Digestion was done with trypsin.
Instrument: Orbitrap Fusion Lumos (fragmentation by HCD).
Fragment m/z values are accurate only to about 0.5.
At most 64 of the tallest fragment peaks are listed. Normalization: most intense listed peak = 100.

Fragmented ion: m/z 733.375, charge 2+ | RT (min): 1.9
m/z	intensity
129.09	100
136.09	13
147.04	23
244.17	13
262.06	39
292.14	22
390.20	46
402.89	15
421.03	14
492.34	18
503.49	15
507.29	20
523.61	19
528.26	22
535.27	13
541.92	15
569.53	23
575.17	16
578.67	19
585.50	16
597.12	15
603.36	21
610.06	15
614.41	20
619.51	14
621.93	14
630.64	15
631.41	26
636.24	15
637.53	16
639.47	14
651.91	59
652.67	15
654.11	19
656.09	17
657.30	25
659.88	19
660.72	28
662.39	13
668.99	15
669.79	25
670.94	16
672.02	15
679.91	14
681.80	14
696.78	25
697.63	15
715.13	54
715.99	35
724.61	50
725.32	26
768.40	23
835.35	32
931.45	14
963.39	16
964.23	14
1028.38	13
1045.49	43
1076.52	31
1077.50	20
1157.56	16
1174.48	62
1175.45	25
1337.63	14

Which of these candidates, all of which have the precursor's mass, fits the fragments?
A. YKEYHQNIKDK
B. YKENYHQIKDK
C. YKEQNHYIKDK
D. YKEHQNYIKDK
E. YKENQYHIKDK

Answer: B

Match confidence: near certain
Fragment annotation: 129.09 is y(1)-H2O; 147.04 is y(1); 262.06 is y(2); 292.14 is b(2); 390.20 is y(3); 421.03 is b(3); 507.29 is a(4); 535.27 is b(4); 631.41 is y(5); 651.91 is y(10)++; 724.61 is prec-H2O++; 768.40 is y(6); 835.35 is b(6); 931.45 is y(7); 963.39 is b(7); 1045.49 is y(8); 1076.52 is b(8); 1077.50 is b(8) M+1; 1157.56 is y(9)-NH3; 1174.48 is y(9); 1175.45 is y(9) M+1